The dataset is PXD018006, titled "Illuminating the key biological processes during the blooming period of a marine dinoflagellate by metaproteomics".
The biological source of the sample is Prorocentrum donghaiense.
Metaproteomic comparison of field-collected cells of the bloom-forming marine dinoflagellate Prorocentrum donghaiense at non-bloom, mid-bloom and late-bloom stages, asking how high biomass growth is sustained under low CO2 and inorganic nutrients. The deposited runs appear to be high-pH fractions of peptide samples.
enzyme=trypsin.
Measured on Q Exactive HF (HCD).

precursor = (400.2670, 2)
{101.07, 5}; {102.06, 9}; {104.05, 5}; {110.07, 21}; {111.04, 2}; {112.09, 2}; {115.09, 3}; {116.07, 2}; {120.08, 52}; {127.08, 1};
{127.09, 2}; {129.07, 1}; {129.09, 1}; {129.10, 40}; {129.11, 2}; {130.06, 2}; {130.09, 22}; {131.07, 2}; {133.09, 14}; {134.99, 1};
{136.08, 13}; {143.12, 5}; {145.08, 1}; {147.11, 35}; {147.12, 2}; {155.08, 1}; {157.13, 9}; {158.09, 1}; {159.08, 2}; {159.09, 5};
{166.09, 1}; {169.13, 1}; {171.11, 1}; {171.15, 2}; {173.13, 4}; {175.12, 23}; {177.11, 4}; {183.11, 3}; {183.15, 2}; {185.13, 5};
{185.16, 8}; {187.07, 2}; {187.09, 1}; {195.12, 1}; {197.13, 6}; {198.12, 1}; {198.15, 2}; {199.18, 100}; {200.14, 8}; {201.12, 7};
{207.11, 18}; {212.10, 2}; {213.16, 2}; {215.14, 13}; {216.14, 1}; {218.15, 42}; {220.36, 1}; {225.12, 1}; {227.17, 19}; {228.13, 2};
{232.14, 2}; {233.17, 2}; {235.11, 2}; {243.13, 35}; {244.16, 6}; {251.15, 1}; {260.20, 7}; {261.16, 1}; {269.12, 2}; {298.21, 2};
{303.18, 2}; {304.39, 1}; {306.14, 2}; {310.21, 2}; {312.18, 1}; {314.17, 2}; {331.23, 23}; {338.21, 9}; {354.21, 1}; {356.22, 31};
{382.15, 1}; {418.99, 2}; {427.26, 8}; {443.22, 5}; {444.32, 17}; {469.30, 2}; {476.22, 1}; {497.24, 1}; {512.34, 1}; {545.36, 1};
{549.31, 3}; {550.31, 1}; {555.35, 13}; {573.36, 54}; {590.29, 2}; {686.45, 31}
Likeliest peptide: LLEIAIK, 0.50; else LLELALK, 0.50
I/L variants: identical fragment masses.
Fragment ions, assuming the first:
102.06 imm E
129.10 y1-H2O
130.09 y1-NH3
147.11 y1
157.13 int(IA-CO)
185.13 int(IA)
199.18 a2
215.14 int(LE-CO)
225.12 int(LE-H2O)
227.17 b2
243.13 int(LE)
260.20 y2
298.21 int(IAI)
314.17 int(EIA)
331.23 y3
338.21 b3-H2O
356.22 b3
427.26 int(LEIA)
444.32 y4
469.30 b4
555.35 y5-H2O
573.36 y5
686.45 y6